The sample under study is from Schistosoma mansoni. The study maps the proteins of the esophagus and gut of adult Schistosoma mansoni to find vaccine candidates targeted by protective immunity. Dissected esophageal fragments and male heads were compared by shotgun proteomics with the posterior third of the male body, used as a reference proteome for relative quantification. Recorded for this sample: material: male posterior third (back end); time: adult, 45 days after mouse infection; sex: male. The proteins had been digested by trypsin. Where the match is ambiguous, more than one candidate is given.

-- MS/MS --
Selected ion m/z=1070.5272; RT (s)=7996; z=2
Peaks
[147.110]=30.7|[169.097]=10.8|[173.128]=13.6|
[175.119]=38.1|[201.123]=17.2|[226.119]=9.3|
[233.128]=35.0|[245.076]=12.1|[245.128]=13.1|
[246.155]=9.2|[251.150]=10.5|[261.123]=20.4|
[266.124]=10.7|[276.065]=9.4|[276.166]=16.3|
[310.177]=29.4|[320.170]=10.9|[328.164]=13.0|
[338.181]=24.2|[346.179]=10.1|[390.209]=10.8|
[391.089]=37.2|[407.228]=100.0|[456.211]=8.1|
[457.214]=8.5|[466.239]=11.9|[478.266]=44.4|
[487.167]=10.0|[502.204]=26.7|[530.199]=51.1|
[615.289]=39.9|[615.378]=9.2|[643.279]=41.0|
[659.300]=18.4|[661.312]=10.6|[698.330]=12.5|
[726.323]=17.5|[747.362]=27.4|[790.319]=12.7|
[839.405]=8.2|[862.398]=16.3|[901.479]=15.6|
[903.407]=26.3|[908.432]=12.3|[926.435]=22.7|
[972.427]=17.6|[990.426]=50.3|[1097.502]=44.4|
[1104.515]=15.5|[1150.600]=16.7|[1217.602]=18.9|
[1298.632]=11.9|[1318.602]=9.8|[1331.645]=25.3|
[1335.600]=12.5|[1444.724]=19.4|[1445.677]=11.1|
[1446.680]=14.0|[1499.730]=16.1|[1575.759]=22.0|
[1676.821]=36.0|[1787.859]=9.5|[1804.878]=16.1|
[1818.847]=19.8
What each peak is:
147.110	y1 +K
310.177	y2 +Y
407.228	y3 +P
478.266	y4 +A
1150.600	y10
530.199	b5
643.279	b6 +I
790.319	b7 +M(ox)
903.407	b8 +L
990.426	b9 +S
1335.600	b12 +PFT
390.209	y3-NH3
726.323	b7-CH4SO
839.405	b8-CH4SO
926.435	b9-CH4SO
972.427	b9-H2O
659.300	b12-H2O++
502.204	a5
615.289	a6
Sequence: YGGDHIM(ox)LSPFTVEVAPYK (very strong)
Formula: C99H146N22O29S | Calculated monoisotopic mass: 2139.0347 Da | Precursor error: +2.4 ppm | Observed mass: 2139.040 Da